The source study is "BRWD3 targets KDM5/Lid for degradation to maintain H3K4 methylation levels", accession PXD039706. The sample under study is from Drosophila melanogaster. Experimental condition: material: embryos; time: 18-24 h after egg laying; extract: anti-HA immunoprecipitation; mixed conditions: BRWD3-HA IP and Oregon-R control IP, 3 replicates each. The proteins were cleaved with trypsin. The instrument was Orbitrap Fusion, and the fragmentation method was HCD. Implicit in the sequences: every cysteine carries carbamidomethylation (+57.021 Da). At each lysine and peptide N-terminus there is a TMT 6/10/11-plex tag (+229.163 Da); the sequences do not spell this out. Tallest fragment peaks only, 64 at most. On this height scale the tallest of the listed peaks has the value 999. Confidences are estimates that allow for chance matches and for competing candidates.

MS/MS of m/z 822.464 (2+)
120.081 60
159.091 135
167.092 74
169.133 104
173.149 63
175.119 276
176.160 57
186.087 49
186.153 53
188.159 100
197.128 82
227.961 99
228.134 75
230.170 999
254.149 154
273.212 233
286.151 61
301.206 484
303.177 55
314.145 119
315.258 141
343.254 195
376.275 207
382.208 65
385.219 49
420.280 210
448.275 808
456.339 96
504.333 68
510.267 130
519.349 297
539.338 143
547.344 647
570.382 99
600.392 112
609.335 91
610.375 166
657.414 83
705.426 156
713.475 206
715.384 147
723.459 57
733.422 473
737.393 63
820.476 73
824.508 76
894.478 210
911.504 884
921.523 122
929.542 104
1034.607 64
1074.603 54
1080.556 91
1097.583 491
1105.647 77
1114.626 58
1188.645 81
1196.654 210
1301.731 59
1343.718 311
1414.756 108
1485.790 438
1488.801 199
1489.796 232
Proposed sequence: AFVWPVGQQVQR, probability 0.99
Modified residues: only the fixed ones
Chemical formula: C74[13C]4H119N20[15N]O18
Theoretical neutral mass: 1642.9147 Da
Intensity explained: 69%
Cleavages seen: 8 of 11
From protein: Flotillin-1 (Flo1, O61491)
Location: 32-43
Organism: Drosophila melanogaster
Order not fixed by the main ion series: P5-V6, G7-Q8, Q9-V10
Peak assignments:
230.17 tag ion
911.50 y8
448.28 b2
547.34 b3
1097.58 y9
301.21 b1
733.42 b4
1343.72 y11
519.35 a3
175.12 y1
273.21 a1
894.48 y8-NH3
1196.65 y10
420.28 a2
705.43 a4
254.15 int. PVG
715.38 y6
159.09 imm(W)
510.27 int. PVGQQ
314.15 int. GQQ
169.13 int. PV-CO
929.54 b6
1080.56 y9-NH3
609.34 int. PVGQQV
197.13 int. PV
228.13 int. QV
382.21 int. PVGQ
286.15 y2-NH3
120.08 imm(F)
1114.63 b8
303.18 y2
186.09 int. GQ
385.22 y3-NH3